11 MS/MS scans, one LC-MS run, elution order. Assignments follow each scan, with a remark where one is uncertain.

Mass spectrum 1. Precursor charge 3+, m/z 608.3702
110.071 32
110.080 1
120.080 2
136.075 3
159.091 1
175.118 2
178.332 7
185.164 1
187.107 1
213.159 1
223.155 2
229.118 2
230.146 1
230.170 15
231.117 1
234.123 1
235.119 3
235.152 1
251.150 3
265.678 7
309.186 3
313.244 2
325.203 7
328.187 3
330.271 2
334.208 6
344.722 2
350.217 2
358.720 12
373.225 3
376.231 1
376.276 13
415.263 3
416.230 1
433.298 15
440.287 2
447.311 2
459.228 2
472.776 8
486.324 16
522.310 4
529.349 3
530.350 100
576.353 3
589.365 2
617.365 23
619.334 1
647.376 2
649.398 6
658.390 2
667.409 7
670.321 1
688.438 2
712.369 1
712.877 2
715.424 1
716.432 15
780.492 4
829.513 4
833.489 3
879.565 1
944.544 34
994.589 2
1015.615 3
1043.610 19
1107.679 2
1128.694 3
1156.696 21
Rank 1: K[+229.1629]QMVIDVLHPGK[+229.1629]
How sure: 0.95
Explained intensity: 87%
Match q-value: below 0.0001
Protein's organism: Homo sapiens
Residues the ladder does not order: K1-Q2
Annotation: 110.071 = imm H; 185.164 = internal-VI-CO; 213.159 = internal-VI; 223.155 = internal-LH-CO; 229.118 = internal-ID; 230.170 = whole tag; 231.117 = internal-MV; 235.119 = internal-HP; 235.152 = b2-NH3++; 251.150 = internal-LH; 265.678 = y3++; 309.186 = b3++; 328.187 = internal-VID; 330.271 = a1; 334.208 = y4++; 350.217 = internal-VLH; 358.720 = b4++; 376.276 = y1; 415.263 = b5++; 433.298 = y2; 440.287 = y6++; 459.228 = internal-MVID; 472.776 = b6++; 486.324 = b2; 522.310 = b7++; 530.350 = y3; 589.365 = a3; 617.365 = b3; 647.376 = b9++; 649.398 = y4-H2O; 667.409 = y4; 688.438 = a4; 716.432 = b4; 780.492 = y5; 829.513 = b5; 879.565 = y6; 944.544 = b6; 994.589 = y7; 1015.615 = a7; 1043.610 = b7; 1107.679 = y8; 1156.696 = b8

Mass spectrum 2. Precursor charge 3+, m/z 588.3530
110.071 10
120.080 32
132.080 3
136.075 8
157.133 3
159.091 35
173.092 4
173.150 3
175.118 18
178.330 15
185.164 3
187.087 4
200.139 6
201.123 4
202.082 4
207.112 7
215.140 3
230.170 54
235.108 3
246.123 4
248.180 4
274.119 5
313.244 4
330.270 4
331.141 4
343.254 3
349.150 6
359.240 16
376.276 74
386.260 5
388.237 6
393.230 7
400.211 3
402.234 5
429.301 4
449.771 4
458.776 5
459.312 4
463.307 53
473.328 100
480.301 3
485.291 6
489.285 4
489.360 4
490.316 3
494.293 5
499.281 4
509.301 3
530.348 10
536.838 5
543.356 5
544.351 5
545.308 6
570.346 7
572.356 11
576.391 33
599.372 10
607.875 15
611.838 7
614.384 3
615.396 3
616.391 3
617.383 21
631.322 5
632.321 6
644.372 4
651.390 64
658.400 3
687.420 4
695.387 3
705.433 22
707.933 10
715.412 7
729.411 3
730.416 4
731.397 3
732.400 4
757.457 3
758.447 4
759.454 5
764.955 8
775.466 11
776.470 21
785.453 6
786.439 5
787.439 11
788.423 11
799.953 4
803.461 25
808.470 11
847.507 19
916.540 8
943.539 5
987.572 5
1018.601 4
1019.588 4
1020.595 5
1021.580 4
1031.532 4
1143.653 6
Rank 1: K[+229.1629]TASWLAAELSK[+229.1629]
How sure: 0.75
Competing matches: [+229.1629]-KTASWLAAELSK[+229.1629] (confidence 0.25)
Too few site-determining ions to place the modification firmly.
Annotation for the leading candidate: 159.091 = imm W; 230.170 = whole tag; 330.270 = a1; 376.276 = y1; 393.230 = b5-H2O++; 402.234 = b5++; 449.771 = b6-H2O++; 458.776 = b6++; 459.312 = b2; 463.307 = y2; 485.291 = b7-H2O++; 494.293 = b7++; 530.348 = b3; 576.391 = y3; 599.372 = b4-H2O; 617.383 = b4; 687.420 = y4-H2O; 705.433 = y4; 775.466 = a5; 776.470 = y5; 785.453 = b5-H2O; 786.439 = b5-NH3; 803.461 = b5; 847.507 = y6; 916.540 = b6; 987.572 = b7

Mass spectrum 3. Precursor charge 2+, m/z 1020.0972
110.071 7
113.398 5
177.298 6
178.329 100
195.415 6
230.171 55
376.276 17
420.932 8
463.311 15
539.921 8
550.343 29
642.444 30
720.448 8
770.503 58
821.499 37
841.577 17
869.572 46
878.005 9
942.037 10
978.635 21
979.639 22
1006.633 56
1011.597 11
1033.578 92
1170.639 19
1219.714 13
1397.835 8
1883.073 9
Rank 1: [+229.1629]-VLK[+72.0211]QVHPDTGISSK[+229.1629]
How sure: 0.75
Annotation: 110.071 = imm H; 230.171 = whole tag; 376.276 = y1; 463.311 = y2; 550.343 = y3; 642.444 = b3; 720.448 = y5; 770.503 = b4; 821.499 = y6; 841.577 = a5; 869.572 = b5; 978.635 = a6; 979.639 = a6 isotope; 1006.633 = b6; 1011.597 = p-NH3++; 1033.578 = y8; 1170.639 = y9

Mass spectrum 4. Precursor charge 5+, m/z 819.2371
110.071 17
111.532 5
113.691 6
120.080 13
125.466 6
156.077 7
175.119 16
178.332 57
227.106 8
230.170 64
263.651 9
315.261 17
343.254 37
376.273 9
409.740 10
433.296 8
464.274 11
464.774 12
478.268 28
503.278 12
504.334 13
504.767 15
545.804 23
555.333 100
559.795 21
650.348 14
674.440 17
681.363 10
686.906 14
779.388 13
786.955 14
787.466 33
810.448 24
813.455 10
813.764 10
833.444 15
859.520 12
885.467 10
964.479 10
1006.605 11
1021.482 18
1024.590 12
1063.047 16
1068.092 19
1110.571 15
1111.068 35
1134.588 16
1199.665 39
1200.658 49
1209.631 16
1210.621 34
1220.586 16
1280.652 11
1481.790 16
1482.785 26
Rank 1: [+229.1629]-IPDPPK[+229.1629]HEHYPTPSGWQPPRDPPPNLPYFVR isolated at M+2
How sure: 0.90
Explained intensity: 42%
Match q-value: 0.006
Protein's organism: Homo sapiens
Residues the ladder does not order: P2-D3, P4-E8, H9-Y10, P11-T12, P13-D21, P24-L26, P27-V30
Annotation: 110.071 = imm H; 120.080 = imm F; 175.119 = y1; 230.170 = whole tag; 315.261 = a1; 343.254 = b1; 503.278 = y8++; 555.333 = b3; 681.363 = y5; 686.906 = b8++; 1110.571 = y19++; 1111.068 = y19++ isotope; 1199.665 = y10; 1200.658 = y10 isotope; 1209.631 = y21++

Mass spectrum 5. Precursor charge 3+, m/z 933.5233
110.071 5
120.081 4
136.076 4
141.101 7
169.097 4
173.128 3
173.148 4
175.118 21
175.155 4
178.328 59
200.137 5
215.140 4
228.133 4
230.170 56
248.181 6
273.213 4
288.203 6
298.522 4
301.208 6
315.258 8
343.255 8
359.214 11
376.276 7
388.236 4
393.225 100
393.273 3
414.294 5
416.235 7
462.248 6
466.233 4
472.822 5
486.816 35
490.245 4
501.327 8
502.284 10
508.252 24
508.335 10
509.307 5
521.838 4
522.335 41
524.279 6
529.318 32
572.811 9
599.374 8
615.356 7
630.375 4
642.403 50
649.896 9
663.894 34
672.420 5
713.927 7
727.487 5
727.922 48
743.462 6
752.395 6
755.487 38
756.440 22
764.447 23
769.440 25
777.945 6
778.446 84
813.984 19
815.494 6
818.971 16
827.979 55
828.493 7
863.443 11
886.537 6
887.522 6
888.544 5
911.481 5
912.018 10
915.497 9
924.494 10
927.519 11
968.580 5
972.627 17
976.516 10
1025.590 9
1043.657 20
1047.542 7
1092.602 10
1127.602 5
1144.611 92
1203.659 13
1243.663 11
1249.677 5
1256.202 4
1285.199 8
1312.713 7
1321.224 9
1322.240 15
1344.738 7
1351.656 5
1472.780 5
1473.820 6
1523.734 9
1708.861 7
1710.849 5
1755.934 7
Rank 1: [+229.1629]-ASNIK[+229.1629]APGEQTVPALNLQN[+0.9840]AFR
How sure: 0.99
Explained intensity: 62%
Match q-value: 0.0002
Protein's organism: Homo sapiens
Residues the ladder does not order: P7-G8, L17-Q18, A20-F21
Annotation: 120.081 = imm F; 141.101 = internal-AP-CO; 169.097 = internal-AP; 175.118 = y1; 228.133 = internal-NI; 230.170 = whole tag; 273.213 = a1; 301.208 = b1; 388.236 = b2; 393.225 = y3; 486.816 = b5++; 502.284 = b3; 508.252 = y4; 509.307 = internal-PALNL; 522.335 = b6++; 524.279 = y9++; 572.811 = y10++; 599.374 = b8++; 615.356 = b4; 663.894 = b9++; 672.420 = internal-SNIK[+229.1629]; 727.922 = b10++; 769.440 = b11-H2O++; 778.446 = b11++; 818.971 = b12-H2O++; 827.979 = b12++; 863.443 = y7; 912.018 = b14++; 927.519 = p-H2O+++; 968.580 = b15++; 972.627 = b5; 976.516 = y8; 1025.590 = b16++; 1043.657 = b6; 1047.542 = y9; 1092.602 = y18++; 1127.602 = y10-NH3; 1144.611 = y10; 1203.659 = b19++; 1243.663 = y11; 1249.677 = y21++; 1312.713 = b21++; 1344.738 = y12; 1472.780 = y13; 1755.934 = y16

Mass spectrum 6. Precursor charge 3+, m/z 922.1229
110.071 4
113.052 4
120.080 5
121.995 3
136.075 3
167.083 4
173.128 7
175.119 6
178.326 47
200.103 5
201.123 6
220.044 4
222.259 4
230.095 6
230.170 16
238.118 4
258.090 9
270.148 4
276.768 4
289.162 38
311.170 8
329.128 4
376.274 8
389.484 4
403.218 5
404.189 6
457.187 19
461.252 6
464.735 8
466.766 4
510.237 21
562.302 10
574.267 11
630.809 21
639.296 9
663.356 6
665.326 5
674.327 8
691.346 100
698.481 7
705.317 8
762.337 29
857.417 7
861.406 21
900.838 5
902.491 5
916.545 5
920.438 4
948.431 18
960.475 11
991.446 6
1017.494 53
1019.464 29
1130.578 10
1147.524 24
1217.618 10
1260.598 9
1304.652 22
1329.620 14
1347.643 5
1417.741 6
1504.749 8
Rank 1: [+229.1629]-SGSTEPC[+57.0215]AQLSISSIGVVGTAEDNR
How sure: 0.99
Explained intensity: 68%
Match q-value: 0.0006
Cleavage: one end was not made by the enzyme
Residues the ladder does not order: S1-S3, P6-C7, T20-E22
Annotation: 173.128 = internal-LS-CO; 175.119 = y1; 200.103 = internal-AQ; 201.123 = internal-LS; 230.095 = internal-PC[+57.0215]-CO; 230.170 = whole tag; 258.090 = internal-PC[+57.0215]; 289.162 = y2; 329.128 = internal-PC[+57.0215]A; 404.189 = y3; 457.187 = internal-PC[+57.0215]AQ; 461.252 = b3; 562.302 = b4; 691.346 = b5; 705.317 = y6; 762.337 = y7; 861.406 = y8; 920.438 = a7; 948.431 = b7; 960.475 = y9; 1017.494 = y10; 1019.464 = b8; 1130.578 = y11; 1147.524 = b9; 1217.618 = y12; 1260.598 = b10; 1304.652 = y13; 1329.620 = b11-H2O; 1347.643 = b11; 1504.749 = y15

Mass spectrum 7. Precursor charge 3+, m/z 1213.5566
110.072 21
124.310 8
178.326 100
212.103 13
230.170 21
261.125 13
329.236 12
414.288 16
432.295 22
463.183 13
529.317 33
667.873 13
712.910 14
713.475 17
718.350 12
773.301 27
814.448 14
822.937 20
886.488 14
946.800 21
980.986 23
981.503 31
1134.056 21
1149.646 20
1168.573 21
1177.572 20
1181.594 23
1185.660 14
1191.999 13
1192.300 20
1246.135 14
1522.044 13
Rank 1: [+229.1629]-AIDGLDRNLHYFNSDSFASHPNYPYSDEY isolated at M+2
How sure: 0.90
Explained intensity: 34%
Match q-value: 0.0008
Protein's organism: Homo sapiens
Residues the ladder does not order: A1-I2, G4-D6, R7-H10, Y11-F12, N13-D15, S16-Y23, P24-Y29
Annotation: 110.072 = imm H; 230.170 = whole tag; 414.288 = b2; 463.183 = internal-PYSD; 529.317 = b3; 667.873 = b10++; 773.301 = y6; 814.448 = b6; 822.937 = b12++; 980.986 = b15++; 1168.573 = b19-NH3++

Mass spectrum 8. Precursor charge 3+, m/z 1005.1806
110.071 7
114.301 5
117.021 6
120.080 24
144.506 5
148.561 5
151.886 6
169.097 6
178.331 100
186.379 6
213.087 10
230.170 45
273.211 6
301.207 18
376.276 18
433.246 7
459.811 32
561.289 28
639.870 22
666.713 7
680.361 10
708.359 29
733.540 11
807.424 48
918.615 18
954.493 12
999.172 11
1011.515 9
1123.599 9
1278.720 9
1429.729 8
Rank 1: [+229.1629]-AMEFVFGTTFVC[+57.0215]DNMDNAK[+229.1629]K[+229.1629] isolated at M+1
How sure: 0.99
Explained intensity: 65%
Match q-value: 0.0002
Protein's organism: Homo sapiens
Residues the ladder does not order: M2-E3, T8-D13, N14-D16, N17-A18
Annotation: 120.080 = imm F; 230.170 = whole tag; 273.211 = a1; 301.207 = b1; 376.276 = y1; 459.811 = y4++; 561.289 = b3; 639.870 = y7++; 680.361 = a4; 708.359 = b4; 733.540 = y2; 807.424 = b5; 918.615 = y4; 954.493 = b6; 999.172 = p-NH3+++; 1011.515 = b7; 1278.720 = y7

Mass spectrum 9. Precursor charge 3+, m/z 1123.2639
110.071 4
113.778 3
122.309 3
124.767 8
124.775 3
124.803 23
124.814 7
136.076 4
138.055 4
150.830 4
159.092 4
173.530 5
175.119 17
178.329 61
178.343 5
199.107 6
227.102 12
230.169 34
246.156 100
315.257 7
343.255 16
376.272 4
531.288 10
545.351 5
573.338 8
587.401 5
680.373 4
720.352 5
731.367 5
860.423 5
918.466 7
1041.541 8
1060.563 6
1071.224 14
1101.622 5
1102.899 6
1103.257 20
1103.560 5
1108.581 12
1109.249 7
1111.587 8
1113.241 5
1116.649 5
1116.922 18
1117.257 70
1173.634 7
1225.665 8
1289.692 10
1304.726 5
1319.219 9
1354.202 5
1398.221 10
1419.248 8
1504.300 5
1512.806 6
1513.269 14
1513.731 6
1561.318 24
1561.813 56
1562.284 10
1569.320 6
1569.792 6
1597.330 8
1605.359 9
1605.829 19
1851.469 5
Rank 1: [+229.1629]-ITESEEVVSREVSGIK[+229.1629]AAYEAELGDAR isolated at M+1
How sure: 0.90
Explained intensity: 50%
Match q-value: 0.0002
Protein's organism: Homo sapiens
Residues the ladder does not order: T2-E3, V7-R10, E11-K16, A17-Y19, A21-E22, L23-D25
Annotation: 136.076 = imm Y; 175.119 = y1; 230.169 = whole tag; 246.156 = y2; 315.257 = a1; 343.255 = b1; 531.288 = y5; 545.351 = a3; 573.338 = b3; 680.373 = b10++; 731.367 = y7; 860.423 = y8; 918.466 = b6; 1101.622 = b16++; 1116.922 = p-H2O+++; 1117.257 = p-NH3+++; 1289.692 = y22++; 1354.202 = y23++; 1561.318 = b25++; 1561.813 = b25++ isotope

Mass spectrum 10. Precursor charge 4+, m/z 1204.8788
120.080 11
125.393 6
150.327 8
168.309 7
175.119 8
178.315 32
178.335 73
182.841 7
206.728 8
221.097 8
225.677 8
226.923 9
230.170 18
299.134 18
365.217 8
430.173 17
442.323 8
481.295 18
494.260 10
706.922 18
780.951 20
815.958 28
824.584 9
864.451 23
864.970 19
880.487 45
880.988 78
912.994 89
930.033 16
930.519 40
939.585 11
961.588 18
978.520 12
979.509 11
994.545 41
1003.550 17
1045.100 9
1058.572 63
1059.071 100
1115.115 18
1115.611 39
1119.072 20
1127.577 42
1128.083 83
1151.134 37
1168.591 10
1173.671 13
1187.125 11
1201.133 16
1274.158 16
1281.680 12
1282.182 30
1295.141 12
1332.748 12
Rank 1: [+229.1629]-LVLNRNPVNYFAEVEQIAFDPSNMPPGIEASPDK[+229.1629]MLQGR isolated at M+1
How sure: 0.85
Explained intensity: 68%
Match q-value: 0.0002
Protein's organism: Homo sapiens
Residues the ladder does not order: L1-V2, L3-N6, P7-Y10, F11-A12, A18-D20, P21-N23, P25-S31, P32-D33, K34-G38
Annotation: 120.080 = imm F; 175.119 = y1; 230.170 = whole tag; 299.134 = internal-PSN; 365.217 = internal-PPGI; 430.173 = internal-PSNM; 442.323 = b2; 481.295 = y6++; 494.260 = internal-PPGIE; 706.922 = b10++; 815.958 = b12++; 880.487 = b13++; 880.988 = b13++ isotope; 912.994 = y15++; 930.033 = b14++; 939.585 = b6; 961.588 = y6; 978.520 = y16++; 994.545 = b15++; 1058.572 = b16++; 1059.071 = b16++ isotope; 1115.115 = b17++; 1115.611 = b17++ isotope; 1119.072 = y19-NH3++; 1127.577 = y19++; 1128.083 = y19++ isotope; 1173.671 = y8; 1281.680 = b20++; 1282.182 = b20++ isotope

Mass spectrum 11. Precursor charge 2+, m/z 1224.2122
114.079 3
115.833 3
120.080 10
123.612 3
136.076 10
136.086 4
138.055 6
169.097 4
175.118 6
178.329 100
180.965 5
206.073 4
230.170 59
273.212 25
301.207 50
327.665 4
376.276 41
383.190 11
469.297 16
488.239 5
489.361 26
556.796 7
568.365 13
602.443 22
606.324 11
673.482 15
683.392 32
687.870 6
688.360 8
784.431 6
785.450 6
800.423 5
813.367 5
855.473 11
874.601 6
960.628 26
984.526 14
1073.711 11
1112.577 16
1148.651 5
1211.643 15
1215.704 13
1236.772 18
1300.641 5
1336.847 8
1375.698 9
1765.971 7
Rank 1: [+229.1629]-APAVDTAEQVYISSLALLK[+229.1629]
How sure: 0.99
Explained intensity: 64%
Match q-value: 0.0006
Protein's organism: Homo sapiens
Cleavage: one end was not made by the enzyme
Residues the ladder does not order: P2-A3, T6-A7, S13-L15
Annotation: 136.076 = imm Y; 169.097 = internal-PA; 230.170 = whole tag; 273.212 = a1; 301.207 = b1; 376.276 = y1; 383.190 = internal-PAVD; 469.297 = b3; 489.361 = y2; 568.365 = b4; 602.443 = y3; 673.482 = y4; 683.392 = b5; 855.473 = b7; 960.628 = y7; 984.526 = b8; 1073.711 = y8; 1112.577 = b9; 1211.643 = b10; 1215.704 = p-NH3++; 1236.772 = y9

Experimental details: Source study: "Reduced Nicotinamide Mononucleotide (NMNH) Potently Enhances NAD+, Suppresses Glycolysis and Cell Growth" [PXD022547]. The sample was taken from Homo sapiens. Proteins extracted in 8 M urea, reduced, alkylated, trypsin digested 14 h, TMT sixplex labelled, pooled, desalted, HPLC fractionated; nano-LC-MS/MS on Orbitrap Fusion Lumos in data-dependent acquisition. Conditions of this sample: material: cultured cells. The peptides result from digestion with trypsin. Instrument: Orbitrap Fusion Lumos; fragmentation: HCD.